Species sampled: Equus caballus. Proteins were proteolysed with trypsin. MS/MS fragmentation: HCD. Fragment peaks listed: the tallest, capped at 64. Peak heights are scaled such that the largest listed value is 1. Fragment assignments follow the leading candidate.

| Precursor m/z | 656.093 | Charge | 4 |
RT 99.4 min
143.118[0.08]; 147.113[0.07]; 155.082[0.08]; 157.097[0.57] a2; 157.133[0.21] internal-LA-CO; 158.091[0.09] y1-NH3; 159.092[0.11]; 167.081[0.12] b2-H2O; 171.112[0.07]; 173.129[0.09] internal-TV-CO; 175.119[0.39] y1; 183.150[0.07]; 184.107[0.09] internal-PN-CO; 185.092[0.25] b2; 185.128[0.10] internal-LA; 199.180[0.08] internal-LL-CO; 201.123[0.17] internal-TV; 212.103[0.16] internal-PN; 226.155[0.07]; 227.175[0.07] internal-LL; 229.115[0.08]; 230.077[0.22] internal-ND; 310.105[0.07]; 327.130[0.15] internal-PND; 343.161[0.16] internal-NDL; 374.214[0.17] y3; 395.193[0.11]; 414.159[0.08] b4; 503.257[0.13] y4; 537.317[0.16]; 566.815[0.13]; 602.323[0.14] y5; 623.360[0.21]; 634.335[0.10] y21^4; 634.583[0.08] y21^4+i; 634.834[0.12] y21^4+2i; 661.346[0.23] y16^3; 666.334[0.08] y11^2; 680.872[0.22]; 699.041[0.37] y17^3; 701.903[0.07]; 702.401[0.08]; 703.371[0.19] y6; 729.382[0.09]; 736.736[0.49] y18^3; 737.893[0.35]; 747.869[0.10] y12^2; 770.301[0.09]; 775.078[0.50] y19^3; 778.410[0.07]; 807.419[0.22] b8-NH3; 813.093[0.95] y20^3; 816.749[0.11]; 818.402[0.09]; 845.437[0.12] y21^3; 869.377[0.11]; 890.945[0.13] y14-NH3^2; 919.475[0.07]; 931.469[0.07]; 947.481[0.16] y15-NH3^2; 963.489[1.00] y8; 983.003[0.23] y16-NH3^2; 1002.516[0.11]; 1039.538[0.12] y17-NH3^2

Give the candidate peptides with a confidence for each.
{"SPNDLLALFRYPRDPYTVEQAR": "very strong, 99%"}